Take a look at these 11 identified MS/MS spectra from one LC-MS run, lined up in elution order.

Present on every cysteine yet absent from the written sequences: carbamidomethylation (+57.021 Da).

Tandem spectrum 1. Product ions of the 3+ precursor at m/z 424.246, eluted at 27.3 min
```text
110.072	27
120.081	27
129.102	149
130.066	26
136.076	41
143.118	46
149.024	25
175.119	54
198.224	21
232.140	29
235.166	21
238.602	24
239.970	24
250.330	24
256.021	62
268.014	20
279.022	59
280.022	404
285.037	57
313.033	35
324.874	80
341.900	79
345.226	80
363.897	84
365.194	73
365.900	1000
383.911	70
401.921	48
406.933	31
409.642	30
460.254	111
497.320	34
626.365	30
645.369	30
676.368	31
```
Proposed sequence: LRNLEGKDLGR
Certainty: fairly high
Alternative assignments: none in contention
Chemical formula: C53H95N19O17; Measured neutral mass: 1269.716 Da; Residues whose order the peaks leave open: L1-L4, G6-K7
Interpreted peaks:
```text
110.072	27 (?)
120.081	27 (?)
129.102	149 (?)
130.066	26 (?)
136.076	41 (?)
143.118	46 (?)
149.024	25 (?)
175.119	54 (y1)
198.224	21 (?)
232.140	29 (y2)
235.166	21 (?)
238.602	24 (?)
239.970	24 (?)
250.330	24 (?)
256.021	62 (?)
268.014	20 (?)
279.022	59 (?)
280.022	404 (?)
285.037	57 (?)
313.033	35 (?)
324.874	80 (?)
341.900	79 (?)
345.226	80 (y3)
363.897	84 (?)
365.194	73 (?)
365.900	1000 (?)
383.911	70 (?)
401.921	48 (?)
406.933	31 (?)
409.642	30 (?)
460.254	111 (y4)
497.320	34 (b4)
626.365	30 (b5)
645.369	30 (y6)
676.368	31 (?)
```

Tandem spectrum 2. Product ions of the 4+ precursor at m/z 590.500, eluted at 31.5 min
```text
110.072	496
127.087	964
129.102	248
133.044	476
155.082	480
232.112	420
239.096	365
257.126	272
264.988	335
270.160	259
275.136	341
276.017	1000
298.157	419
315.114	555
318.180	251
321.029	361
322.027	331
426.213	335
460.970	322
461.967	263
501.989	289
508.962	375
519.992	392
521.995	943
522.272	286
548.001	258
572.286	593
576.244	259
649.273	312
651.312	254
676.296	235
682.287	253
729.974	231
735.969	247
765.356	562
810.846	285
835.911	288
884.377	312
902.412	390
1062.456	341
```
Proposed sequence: GPCVSTHNCANVCHNEGFGGGK
Certainty: fairly high
Alternative assignments: none in contention
Chemical formula: C94H143N33O33S3; Measured neutral mass: 2357.971 Da; Residues whose order the peaks leave open: V4-H7, N8-V12, G17-F18, G19-K22
Interpreted peaks:
```text
110.072	496 (imm H)
127.087	964 (a2)
129.102	248 (y1-H2O)
133.044	476 (imm C(cam))
155.082	480 (b2)
232.112	420 (?)
239.096	365 (?)
257.126	272 (?)
264.988	335 (?)
270.160	259 (?)
275.136	341 (?)
276.017	1000 (?)
298.157	419 (?)
315.114	555 (b3)
318.180	251 (y4)
321.029	361 (?)
322.027	331 (?)
426.213	335 (?)
460.970	322 (?)
461.967	263 (?)
501.989	289 (?)
508.962	375 (?)
519.992	392 (?)
521.995	943 (?)
522.272	286 (y6)
548.001	258 (?)
572.286	593 (?)
576.244	259 (y21(4+))
649.273	312 (b12(2+))
651.312	254 (y7)
676.296	235 (?)
682.287	253 (y19(3+))
729.974	231 (?)
735.969	247 (?)
765.356	562 (y8)
810.846	285 (y15(2+))
835.911	288 (?)
884.377	312 (?)
902.412	390 (y9)
1062.456	341 (y10)
```

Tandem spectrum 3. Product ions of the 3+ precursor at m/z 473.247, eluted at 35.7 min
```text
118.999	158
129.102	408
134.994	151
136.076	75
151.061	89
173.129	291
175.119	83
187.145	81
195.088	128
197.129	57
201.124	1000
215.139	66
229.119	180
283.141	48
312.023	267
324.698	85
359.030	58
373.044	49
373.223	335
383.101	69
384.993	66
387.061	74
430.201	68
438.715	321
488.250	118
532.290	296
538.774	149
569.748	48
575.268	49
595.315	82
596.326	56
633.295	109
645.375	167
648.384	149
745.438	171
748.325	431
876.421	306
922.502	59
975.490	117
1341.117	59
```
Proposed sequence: DIITVKDEQNSR
Certainty: high
Alternative assignments: none in contention
Chemical formula: C58H100N18O23; Measured neutral mass: 1416.719 Da; Residues whose order the peaks leave open: D1-I2, E8-S11
Interpreted peaks:
```text
118.999	158 (?)
129.102	408 (?)
134.994	151 (?)
136.076	75 (?)
151.061	89 (?)
173.129	291 (?)
175.119	83 (y1)
187.145	81 (internal-IT-CO)
195.088	128 (?)
197.129	57 (internal-IT-H2O)
201.124	1000 (a2)
215.139	66 (internal-IT)
229.119	180 (b2)
283.141	48 (?)
312.023	267 (?)
324.698	85 (?)
359.030	58 (?)
373.044	49 (?)
373.223	335 (?)
383.101	69 (?)
384.993	66 (?)
387.061	74 (?)
430.201	68 (y7-NH3(2+))
438.715	321 (y7(2+))
488.250	118 (y8(2+))
532.290	296 (?)
538.774	149 (y9(2+))
569.748	48 (?)
575.268	49 (?)
595.315	82 (y10(2+))
596.326	56 (?)
633.295	109 (y5)
645.375	167 (?)
648.384	149 (?)
745.438	171 (?)
748.325	431 (y6)
876.421	306 (y7)
922.502	59 (?)
975.490	117 (y8)
1341.117	59 (?)
```

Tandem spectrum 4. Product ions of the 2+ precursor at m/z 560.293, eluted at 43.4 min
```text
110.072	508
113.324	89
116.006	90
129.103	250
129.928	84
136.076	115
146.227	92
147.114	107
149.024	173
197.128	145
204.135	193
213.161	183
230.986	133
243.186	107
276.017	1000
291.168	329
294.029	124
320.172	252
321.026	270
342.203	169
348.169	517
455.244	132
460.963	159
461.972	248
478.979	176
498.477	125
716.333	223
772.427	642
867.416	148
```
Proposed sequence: [Gln->pyro-Glu]-QVHPDVGISGK
Certainty: high
Alternative assignments: none in contention
Chemical formula: C49H78N14O16; Measured neutral mass: 1118.571 Da; Residues whose order the peaks leave open: Q1-V2, P4-G7
Interpreted peaks:
```text
110.072	508 (imm H)
113.324	89 (?)
116.006	90 (?)
129.103	250 (y1-H2O)
129.928	84 (?)
136.076	115 (?)
146.227	92 (?)
147.114	107 (y1)
149.024	173 (?)
197.128	145 (?)
204.135	193 (y2)
213.161	183 (?)
230.986	133 (?)
243.186	107 (?)
276.017	1000 (?)
291.168	329 (y3)
294.029	124 (?)
320.172	252 (a3)
321.026	270 (?)
342.203	169 (?)
348.169	517 (b3)
455.244	132 (y9(2+))
460.963	159 (?)
461.972	248 (?)
478.979	176 (?)
498.477	125 (?)
716.333	223 (b7)
772.427	642 (y8)
867.416	148 (?)
```

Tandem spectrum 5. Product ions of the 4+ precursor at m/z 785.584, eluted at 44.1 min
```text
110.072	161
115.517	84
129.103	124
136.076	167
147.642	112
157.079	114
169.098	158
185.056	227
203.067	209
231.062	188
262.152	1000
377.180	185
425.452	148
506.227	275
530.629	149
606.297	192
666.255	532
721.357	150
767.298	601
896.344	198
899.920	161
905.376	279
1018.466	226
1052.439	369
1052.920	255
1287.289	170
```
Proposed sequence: DDPTAHAQSLPASQHNLEDTDETCEDSR
Certainty: fairly high
Alternative assignments: none in contention
Chemical formula: C124H191N39O55S; Measured neutral mass: 3138.307 Da; Residues whose order the peaks leave open: P3-L10, P11-D21, S27-R28
Interpreted peaks:
```text
110.072	161 (imm H)
115.517	84 (?)
129.103	124 (?)
136.076	167 (?)
147.642	112 (?)
157.079	114 (?)
169.098	158 (internal-PA)
185.056	227 (?)
203.067	209 (a2)
231.062	188 (b2)
262.152	1000 (y2)
377.180	185 (y3)
425.452	148 (?)
506.227	275 (y4)
530.629	149 (?)
606.297	192 (?)
666.255	532 (y5)
721.357	150 (?)
767.298	601 (y6)
896.344	198 (y7)
899.920	161 (?)
905.376	279 (b9-H2O)
1018.466	226 (b10-H2O)
1052.439	369 (y18(2+))
1052.920	255 (?)
1287.289	170 (?)
```

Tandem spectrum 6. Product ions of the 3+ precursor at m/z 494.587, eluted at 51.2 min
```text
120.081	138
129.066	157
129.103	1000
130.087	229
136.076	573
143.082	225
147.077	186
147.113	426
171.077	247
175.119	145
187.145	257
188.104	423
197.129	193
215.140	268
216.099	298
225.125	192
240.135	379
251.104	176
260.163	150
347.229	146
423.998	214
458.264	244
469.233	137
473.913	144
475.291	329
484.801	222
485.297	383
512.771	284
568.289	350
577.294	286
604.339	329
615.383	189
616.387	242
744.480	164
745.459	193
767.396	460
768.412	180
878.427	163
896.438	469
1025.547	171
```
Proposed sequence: NTLEKEYEQSLK
Certainty: high
Alternative assignments: none in contention
Chemical formula: C64H104N16O24; Measured neutral mass: 1480.739 Da; Residues whose order the peaks leave open: N1-T2, S10-L11
Interpreted peaks:
```text
120.081	138 (?)
129.066	157 (?)
129.103	1000 (y1-H2O)
130.087	229 (y1-NH3)
136.076	573 (imm Y)
143.082	225 (?)
147.077	186 (?)
147.113	426 (y1)
171.077	247 (?)
175.119	145 (?)
187.145	257 (internal-TL-CO)
188.104	423 (a2)
197.129	193 (internal-TL-H2O)
215.140	268 (internal-TL)
216.099	298 (b2)
225.125	192 (?)
240.135	379 (?)
251.104	176 (?)
260.163	150 (?)
347.229	146 (y3)
423.998	214 (?)
458.264	244 (y4-NH3)
469.233	137 (?)
473.913	144 (?)
475.291	329 (y4)
484.801	222 (?)
485.297	383 (?)
512.771	284 (y8(2+))
568.289	350 (y9-H2O(2+))
577.294	286 (y9(2+))
604.339	329 (?)
615.383	189 (?)
616.387	242 (?)
744.480	164 (?)
745.459	193 (?)
767.396	460 (y6)
768.412	180 (?)
878.427	163 (b7)
896.438	469 (y7)
1025.547	171 (?)
```

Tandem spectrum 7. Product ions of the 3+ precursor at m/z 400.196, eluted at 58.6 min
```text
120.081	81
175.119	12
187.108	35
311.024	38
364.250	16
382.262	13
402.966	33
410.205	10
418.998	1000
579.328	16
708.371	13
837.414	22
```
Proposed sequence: FDVEEFKER
Certainty: fairly high
Alternative assignments: none in contention
Chemical formula: C54H79N13O18; Measured neutral mass: 1197.566 Da; Residues whose order the peaks leave open: F1-V3, F6-E8
Interpreted peaks:
```text
120.081	81 (imm F)
175.119	12 (y1)
187.108	35 (?)
311.024	38 (?)
364.250	16 (?)
382.262	13 (?)
402.966	33 (?)
410.205	10 (y6-H2O(2+))
418.998	1000 (?)
579.328	16 (y4)
708.371	13 (y5)
837.414	22 (y6)
```

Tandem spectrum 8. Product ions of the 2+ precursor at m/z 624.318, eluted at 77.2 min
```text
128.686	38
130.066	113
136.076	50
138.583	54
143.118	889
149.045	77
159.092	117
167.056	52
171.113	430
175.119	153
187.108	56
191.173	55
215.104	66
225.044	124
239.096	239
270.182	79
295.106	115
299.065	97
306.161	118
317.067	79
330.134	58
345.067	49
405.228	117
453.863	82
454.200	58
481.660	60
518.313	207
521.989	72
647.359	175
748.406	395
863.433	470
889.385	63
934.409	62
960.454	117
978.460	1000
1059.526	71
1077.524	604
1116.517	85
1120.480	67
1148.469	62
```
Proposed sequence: GIVDDTELVMR
Certainty: high
Alternative assignments: none in contention
Chemical formula: C52H90N14O19S; Measured neutral mass: 1246.621 Da; Residues whose order the peaks leave open: G1-I2
Interpreted peaks:
```text
128.686	38 (?)
130.066	113 (?)
136.076	50 (?)
138.583	54 (?)
143.118	889 (a2)
149.045	77 (?)
159.092	117 (?)
167.056	52 (?)
171.113	430 (b2)
175.119	153 (y1)
187.108	56 (internal-VD-CO)
191.173	55 (?)
215.104	66 (internal-VD)
225.044	124 (?)
239.096	239 (?)
270.182	79 (b3)
295.106	115 (?)
299.065	97 (?)
306.161	118 (y2)
317.067	79 (?)
330.134	58 (?)
345.067	49 (?)
405.228	117 (y3)
453.863	82 (?)
454.200	58 (?)
481.660	60 (?)
518.313	207 (y4)
521.989	72 (?)
647.359	175 (y5)
748.406	395 (y6)
863.433	470 (y7)
889.385	63 (?)
934.409	62 (?)
960.454	117 (y8-H2O)
978.460	1000 (y8)
1059.526	71 (y9-H2O)
1077.524	604 (y9)
1116.517	85 (?)
1120.480	67 (?)
1148.469	62 (?)
```

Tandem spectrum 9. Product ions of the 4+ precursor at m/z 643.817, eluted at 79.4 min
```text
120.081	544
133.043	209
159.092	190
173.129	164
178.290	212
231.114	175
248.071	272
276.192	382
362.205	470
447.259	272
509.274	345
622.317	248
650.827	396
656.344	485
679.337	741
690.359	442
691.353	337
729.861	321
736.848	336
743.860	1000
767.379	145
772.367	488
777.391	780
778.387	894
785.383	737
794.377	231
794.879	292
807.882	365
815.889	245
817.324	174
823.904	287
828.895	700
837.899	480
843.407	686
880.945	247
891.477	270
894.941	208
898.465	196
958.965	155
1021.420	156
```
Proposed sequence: RNENIRPFESGGETSLEFFSQK
Certainty: fairly high
Alternative assignments: none in contention
Chemical formula: C112H170N32O38; Measured neutral mass: 2571.239 Da; Residues whose order the peaks leave open: R1-S10, S20-K22
Interpreted peaks:
```text
120.081	544 (imm F)
133.043	209 (?)
159.092	190 (?)
173.129	164 (?)
178.290	212 (?)
231.114	175 (?)
248.071	272 (?)
276.192	382 (?)
362.205	470 (y3)
447.259	272 (?)
509.274	345 (y4)
622.317	248 (b10(2+))
650.827	396 (b11(2+))
656.344	485 (y5)
679.337	741 (b12(2+))
690.359	442 (?)
691.353	337 (?)
729.861	321 (?)
736.848	336 (?)
743.860	1000 (b13(2+))
767.379	145 (y6-H2O)
772.367	488 (?)
777.391	780 (?)
778.387	894 (?)
785.383	737 (y6)
794.377	231 (b14(2+))
794.879	292 (b14(2+) isotope)
807.882	365 (?)
815.889	245 (?)
817.324	174 (?)
823.904	287 (?)
828.895	700 (b15-H2O(2+))
837.899	480 (b15(2+))
843.407	686 (?)
880.945	247 (?)
891.477	270 (?)
894.941	208 (?)
898.465	196 (y7)
958.965	155 (b17(2+))
1021.420	156 (?)
```

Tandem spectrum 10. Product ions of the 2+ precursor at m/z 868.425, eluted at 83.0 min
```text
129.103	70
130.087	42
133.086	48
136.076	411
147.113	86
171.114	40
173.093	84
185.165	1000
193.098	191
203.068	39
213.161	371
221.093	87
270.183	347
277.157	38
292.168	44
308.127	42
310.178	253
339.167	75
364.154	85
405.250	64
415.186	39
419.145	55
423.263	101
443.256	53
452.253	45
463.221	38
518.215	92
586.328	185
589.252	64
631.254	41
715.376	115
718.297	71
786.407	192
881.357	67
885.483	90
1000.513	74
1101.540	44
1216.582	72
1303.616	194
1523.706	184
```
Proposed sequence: VIGYSDTDVAEYIYK
Certainty: high
Alternative assignments: none in contention
Chemical formula: C80H118N16O27; Measured neutral mass: 1734.835 Da; Residues whose order the peaks leave open: V1-I2
Interpreted peaks:
```text
129.103	70 (y1-H2O)
130.087	42 (y1-NH3)
133.086	48 (?)
136.076	411 (imm Y)
147.113	86 (y1)
171.114	40 (internal-IG)
173.093	84 (?)
185.165	1000 (a2)
193.098	191 (internal-GY-CO)
203.068	39 (internal-SD)
213.161	371 (b2)
221.093	87 (internal-GY)
270.183	347 (b3)
277.157	38 (internal-YI)
292.168	44 (y2-H2O)
308.127	42 (internal-GYS)
310.178	253 (y2)
339.167	75 (?)
364.154	85 (internal-AEY)
405.250	64 (y3-H2O)
415.186	39 (internal-DVAE)
419.145	55 (internal-SDTD)
423.263	101 (y3)
443.256	53 (?)
452.253	45 (?)
463.221	38 (internal-VAEY)
518.215	92 (?)
586.328	185 (y4)
589.252	64 (?)
631.254	41 (?)
715.376	115 (y5)
718.297	71 (?)
786.407	192 (y6)
881.357	67 (?)
885.483	90 (y7)
1000.513	74 (y8)
1101.540	44 (y9)
1216.582	72 (y10)
1303.616	194 (y11)
1523.706	184 (y13)
```

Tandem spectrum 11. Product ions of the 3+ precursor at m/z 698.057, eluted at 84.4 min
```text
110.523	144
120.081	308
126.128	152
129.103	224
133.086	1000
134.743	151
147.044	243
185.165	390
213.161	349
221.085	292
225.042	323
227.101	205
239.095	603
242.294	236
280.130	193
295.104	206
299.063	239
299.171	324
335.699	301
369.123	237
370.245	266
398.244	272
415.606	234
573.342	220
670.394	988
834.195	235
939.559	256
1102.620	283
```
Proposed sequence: VLNLADNHLYGVIPPSITR
Certainty: fairly high
Alternative assignments: none in contention
Chemical formula: C95H154N26O27; Measured neutral mass: 2091.149 Da; Residues whose order the peaks leave open: V1-L2, N3-L9, G11-I13, P15-R19
Interpreted peaks:
```text
110.523	144 (?)
120.081	308 (?)
126.128	152 (?)
129.103	224 (?)
133.086	1000 (?)
134.743	151 (?)
147.044	243 (?)
185.165	390 (a2)
213.161	349 (b2)
221.085	292 (?)
225.042	323 (?)
227.101	205 (?)
239.095	603 (?)
242.294	236 (?)
280.130	193 (?)
295.104	206 (?)
299.063	239 (?)
299.171	324 (internal-NLA)
335.699	301 (y6(2+))
369.123	237 (?)
370.245	266 (?)
398.244	272 (?)
415.606	234 (?)
573.342	220 (y5)
670.394	988 (y6)
834.195	235 (?)
939.559	256 (y9)
1102.620	283 (y10)
```

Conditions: Organism of origin: Arabidopsis thaliana. The sample: genotype: PRR9:PRR9-GFP transgenic; material: seedlings; treatment: blue light 40 µmol m-2 s-1; time: 5 h blue light from ZT0 (ZT5); medium: MS medium with 3% sucrose; extract: GFP-Trap immunoprecipitation of PRR9-GFP, on-bead trypsin digest. The protein sample was treated with trypsin for digestion. Note that the data were acquired on Orbitrap Fusion Lumos with HCD fragmentation.